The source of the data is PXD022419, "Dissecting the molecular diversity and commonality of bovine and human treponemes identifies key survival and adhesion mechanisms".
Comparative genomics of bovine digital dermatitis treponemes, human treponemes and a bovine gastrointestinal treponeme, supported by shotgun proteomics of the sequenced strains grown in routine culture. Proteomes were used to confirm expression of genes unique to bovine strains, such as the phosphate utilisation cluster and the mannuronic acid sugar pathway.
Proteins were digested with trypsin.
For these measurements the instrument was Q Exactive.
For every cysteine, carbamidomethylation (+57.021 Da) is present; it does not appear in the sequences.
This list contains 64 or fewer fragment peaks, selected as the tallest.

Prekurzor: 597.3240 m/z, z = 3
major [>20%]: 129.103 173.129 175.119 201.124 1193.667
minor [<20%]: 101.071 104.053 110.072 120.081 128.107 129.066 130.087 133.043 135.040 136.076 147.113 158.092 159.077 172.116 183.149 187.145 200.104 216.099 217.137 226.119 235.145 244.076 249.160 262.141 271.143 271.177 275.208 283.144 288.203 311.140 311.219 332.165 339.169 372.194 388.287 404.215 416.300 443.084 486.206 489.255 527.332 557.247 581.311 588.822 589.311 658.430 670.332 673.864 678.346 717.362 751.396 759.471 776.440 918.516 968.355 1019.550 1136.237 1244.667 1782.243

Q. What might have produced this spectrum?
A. TVMLTGDNAQTAQAIKK [99%]

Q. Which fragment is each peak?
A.
- a2, 173.129
- y1-H2O, 129.103
- b2, 201.124
- imm(Q), 101.071
- y1, 147.113
- y1-NH3, 130.087
- imm(M), 104.053
- y7, 759.471
- y2, 275.208
- b3, 332.165
- y6, 658.430
- internal AQA, 271.143
- y12, 1244.667
- y3, 388.287